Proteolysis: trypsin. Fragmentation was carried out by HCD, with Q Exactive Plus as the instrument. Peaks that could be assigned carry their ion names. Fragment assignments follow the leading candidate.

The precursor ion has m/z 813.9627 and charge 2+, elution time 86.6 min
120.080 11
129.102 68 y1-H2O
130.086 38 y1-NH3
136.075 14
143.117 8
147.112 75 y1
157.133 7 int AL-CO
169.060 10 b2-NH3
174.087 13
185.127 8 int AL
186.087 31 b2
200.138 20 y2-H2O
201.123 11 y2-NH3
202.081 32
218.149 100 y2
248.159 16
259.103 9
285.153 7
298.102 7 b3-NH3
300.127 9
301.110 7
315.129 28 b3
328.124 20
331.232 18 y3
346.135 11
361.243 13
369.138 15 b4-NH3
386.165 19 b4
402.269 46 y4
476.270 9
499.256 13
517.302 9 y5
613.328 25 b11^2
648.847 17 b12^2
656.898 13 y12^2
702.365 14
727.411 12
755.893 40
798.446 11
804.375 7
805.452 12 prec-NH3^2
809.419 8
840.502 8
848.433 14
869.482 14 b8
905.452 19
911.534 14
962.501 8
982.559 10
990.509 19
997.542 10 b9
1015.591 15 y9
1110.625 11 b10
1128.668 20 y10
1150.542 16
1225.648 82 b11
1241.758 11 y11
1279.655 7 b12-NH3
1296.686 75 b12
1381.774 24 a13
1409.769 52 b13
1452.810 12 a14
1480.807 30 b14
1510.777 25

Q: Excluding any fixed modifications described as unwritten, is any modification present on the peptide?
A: None to report.

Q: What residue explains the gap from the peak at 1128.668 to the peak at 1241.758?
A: The gap comes to 113.090. The residue that fits is leucine or isoleucine (L/I), residue mass 113.084.

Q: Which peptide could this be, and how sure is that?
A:
1. ANEALLTRQLDAIAK (prob. 0.99)

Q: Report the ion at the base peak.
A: The ion y2 accounts for m/z 218.149: the last 2 residues (AK), charge 1+.